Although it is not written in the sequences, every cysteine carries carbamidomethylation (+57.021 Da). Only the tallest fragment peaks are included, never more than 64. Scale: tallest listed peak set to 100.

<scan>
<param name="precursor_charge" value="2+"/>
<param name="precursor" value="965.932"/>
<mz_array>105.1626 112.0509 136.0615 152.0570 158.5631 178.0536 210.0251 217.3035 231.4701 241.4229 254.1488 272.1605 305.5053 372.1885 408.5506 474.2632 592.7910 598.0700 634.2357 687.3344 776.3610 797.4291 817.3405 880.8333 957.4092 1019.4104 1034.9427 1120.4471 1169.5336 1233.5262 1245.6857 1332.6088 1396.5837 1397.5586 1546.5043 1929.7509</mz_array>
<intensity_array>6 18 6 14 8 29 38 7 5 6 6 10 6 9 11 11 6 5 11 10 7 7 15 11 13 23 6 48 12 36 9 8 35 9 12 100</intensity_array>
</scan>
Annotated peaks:
372.1885  b4
817.3405  y7
957.4092  precursor-NH3++
1019.4104  y9
1120.4471  y10
1169.5336  y11-CH4SO
1233.5262  y11
1396.5837  y12
Ranked matches:
- GINSYYLTSDGSTM(ox)SYR (0.90)
Mods: oxidation on M14
Molecular formula: C82H123N21O31S
Intensity explained: 33%
From protein: NADH-quinone oxidoreductase subunit C/D (nuoC, Q8XCW9)
Protein positions: 542-558
Organism: Escherichia coli
Residues the ladder does not order: G1-S4, S9-D10, G11-R17

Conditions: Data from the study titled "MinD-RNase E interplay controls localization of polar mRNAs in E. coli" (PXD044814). The sample was prepared from Escherichia coli. Conditions of this sample: strain: chi1488 (minicell-producing); material: minicells (cell poles); extract: anti-GFP pull-down of MS2-GFP-bound RNA, on-bead tryptic digest. Enzyme: trypsin. For these measurements the instrument was Q Exactive Plus. Fragment peaks have been charge-reduced to 1+ wherever their charge could be determined.